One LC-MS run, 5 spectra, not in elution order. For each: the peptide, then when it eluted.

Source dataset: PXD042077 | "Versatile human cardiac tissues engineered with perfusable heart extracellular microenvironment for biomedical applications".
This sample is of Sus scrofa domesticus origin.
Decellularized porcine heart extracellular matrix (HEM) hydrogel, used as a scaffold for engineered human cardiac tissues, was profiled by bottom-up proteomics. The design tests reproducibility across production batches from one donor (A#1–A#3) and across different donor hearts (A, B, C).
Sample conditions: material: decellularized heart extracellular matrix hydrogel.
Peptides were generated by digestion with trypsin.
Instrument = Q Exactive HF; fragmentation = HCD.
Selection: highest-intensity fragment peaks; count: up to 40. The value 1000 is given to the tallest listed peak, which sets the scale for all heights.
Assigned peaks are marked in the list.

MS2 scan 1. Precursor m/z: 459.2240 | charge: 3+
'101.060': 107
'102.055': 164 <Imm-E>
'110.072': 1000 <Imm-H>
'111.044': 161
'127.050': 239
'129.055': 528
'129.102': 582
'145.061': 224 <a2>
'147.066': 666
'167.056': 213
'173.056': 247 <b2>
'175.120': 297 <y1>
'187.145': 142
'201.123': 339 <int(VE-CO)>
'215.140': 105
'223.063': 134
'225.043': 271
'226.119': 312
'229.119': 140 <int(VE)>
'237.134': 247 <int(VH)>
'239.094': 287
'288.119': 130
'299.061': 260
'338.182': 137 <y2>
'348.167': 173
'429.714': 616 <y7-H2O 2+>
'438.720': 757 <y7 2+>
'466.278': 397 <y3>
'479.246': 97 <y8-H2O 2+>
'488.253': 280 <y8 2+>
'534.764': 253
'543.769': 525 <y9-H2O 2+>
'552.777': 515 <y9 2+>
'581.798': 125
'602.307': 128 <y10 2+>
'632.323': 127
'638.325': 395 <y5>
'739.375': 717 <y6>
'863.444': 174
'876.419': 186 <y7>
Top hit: DGVEVHTGDKYR
How sure: 0.99
Other candidates: none
Retention time: 26.2 min

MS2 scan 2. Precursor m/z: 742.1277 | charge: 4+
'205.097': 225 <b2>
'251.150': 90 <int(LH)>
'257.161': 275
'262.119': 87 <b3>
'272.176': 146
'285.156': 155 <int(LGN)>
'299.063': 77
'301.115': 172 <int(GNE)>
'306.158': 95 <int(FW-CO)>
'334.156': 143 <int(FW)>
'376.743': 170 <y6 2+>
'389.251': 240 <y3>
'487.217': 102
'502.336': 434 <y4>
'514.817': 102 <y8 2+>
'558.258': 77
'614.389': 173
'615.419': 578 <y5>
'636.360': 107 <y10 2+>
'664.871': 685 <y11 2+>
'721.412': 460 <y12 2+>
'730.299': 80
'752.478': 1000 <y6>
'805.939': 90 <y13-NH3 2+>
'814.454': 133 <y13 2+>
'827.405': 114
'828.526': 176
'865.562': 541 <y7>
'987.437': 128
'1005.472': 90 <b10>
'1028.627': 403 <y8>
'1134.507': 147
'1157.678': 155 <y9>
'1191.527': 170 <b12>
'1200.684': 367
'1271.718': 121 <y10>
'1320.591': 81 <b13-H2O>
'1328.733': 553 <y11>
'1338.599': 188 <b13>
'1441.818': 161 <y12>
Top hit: GFGSLNDKGEGEFWLGNEYLHLLTLR
How sure: 0.99
Other candidates: none
Retention time: 45.7 min

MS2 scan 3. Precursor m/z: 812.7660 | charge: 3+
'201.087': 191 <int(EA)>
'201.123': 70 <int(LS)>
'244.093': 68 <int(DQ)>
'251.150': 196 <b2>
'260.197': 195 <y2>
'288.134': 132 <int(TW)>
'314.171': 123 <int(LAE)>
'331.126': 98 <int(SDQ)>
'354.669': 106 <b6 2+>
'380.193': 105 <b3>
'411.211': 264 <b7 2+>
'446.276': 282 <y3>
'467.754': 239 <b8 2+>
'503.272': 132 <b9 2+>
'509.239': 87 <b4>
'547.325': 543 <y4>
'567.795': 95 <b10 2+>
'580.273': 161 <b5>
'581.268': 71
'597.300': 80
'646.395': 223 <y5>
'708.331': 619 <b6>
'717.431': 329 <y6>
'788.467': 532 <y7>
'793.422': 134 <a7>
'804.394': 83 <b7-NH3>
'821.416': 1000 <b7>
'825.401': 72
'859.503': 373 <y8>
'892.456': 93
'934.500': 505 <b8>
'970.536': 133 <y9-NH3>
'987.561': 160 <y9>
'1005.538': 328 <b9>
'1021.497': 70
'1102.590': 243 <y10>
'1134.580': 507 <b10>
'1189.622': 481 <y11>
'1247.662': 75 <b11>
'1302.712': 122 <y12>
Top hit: LHEEAQLLAELSDQAAAVTWLK
How sure: 0.99
Other candidates: none
Retention time: 46.4 min

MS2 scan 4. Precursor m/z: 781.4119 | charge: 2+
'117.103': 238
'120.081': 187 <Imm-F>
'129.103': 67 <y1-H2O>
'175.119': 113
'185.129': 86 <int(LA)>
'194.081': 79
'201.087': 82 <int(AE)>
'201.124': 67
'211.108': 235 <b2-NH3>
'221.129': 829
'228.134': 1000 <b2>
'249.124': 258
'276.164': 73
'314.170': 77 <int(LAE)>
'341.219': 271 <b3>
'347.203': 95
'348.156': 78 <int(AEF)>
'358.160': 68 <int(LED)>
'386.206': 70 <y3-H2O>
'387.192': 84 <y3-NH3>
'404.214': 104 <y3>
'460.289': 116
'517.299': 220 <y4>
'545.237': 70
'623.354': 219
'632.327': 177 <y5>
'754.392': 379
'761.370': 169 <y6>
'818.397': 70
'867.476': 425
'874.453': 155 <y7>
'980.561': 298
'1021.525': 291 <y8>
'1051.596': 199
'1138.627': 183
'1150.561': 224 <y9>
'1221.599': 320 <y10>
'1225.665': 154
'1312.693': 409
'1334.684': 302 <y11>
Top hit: VQLAEFLEDLQEK
How sure: 0.99
Other candidates: none
Retention time: 45.6 min

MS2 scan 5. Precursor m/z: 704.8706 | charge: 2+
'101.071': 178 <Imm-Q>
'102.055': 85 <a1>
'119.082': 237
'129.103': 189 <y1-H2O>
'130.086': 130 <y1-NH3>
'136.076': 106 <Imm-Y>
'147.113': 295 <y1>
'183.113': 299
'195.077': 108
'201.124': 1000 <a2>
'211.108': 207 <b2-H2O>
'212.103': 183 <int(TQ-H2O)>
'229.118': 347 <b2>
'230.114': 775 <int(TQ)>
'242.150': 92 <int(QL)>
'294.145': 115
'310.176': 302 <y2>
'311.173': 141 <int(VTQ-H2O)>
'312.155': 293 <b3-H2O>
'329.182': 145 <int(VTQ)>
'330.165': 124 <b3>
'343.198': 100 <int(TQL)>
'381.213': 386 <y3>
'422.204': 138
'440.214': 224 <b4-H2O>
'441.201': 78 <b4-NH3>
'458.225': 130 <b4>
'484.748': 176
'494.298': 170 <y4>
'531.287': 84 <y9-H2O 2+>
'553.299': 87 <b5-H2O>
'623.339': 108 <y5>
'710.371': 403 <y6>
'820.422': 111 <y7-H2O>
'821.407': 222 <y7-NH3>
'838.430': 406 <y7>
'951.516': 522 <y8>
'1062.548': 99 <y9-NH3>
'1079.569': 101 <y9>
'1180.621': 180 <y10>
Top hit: EVTQLQSEIAYK
How sure: 0.99
Other candidates: none
Retention time: 34.6 min